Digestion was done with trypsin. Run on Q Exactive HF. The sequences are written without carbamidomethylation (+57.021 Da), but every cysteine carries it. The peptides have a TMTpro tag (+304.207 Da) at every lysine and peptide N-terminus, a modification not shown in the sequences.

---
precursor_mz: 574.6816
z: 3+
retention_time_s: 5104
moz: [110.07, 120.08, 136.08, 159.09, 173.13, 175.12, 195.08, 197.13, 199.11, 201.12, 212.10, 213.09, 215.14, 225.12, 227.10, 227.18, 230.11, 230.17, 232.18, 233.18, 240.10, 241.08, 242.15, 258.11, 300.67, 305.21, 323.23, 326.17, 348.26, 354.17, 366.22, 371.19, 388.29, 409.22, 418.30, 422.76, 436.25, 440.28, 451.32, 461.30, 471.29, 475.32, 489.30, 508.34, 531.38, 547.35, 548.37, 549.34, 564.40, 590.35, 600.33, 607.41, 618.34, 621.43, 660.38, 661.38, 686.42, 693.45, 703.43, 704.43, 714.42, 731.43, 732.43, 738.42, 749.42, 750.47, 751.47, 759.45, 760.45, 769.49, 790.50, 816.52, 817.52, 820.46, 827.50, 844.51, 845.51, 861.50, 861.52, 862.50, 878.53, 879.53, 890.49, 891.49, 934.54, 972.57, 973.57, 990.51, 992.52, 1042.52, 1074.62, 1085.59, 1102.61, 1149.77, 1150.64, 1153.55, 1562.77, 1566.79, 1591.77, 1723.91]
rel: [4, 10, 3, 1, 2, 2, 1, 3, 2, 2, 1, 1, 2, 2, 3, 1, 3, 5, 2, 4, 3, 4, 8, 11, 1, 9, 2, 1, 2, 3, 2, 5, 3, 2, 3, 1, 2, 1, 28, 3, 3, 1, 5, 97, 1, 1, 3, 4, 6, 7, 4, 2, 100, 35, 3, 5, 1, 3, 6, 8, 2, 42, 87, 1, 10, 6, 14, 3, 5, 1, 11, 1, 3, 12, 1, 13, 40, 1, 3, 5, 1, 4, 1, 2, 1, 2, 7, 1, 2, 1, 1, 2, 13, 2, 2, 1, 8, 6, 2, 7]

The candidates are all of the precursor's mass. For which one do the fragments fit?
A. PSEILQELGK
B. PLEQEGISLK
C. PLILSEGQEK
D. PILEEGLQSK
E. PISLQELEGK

Best fit: A
Totals of matched b and y ions: 10 for A, 2 for B, 1 for C, 1 for D and 4 for E.

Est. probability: 99%
What each peak is:
- 227.18: int. IL
- 230.11: int. QE-CO
- 240.10: int. QE-H2O
- 242.15: int. LQ
- 258.11: int. QE
- 305.21: intact tag
- 371.19: int. LQE
- 451.32: y1
- 461.30: a2
- 471.29: b2-H2O
- 489.30: b2
- 508.34: y2
- 590.35: a3
- 600.33: b3-H2O
- 618.34: b3
- 621.43: y3
- 703.43: a4
- 731.43: b4
- 750.47: y4
- 816.52: a5
- 844.51: b5
- 861.50: y5-NH3
- 861.52: prec++
- 878.53: y5
- 972.57: b6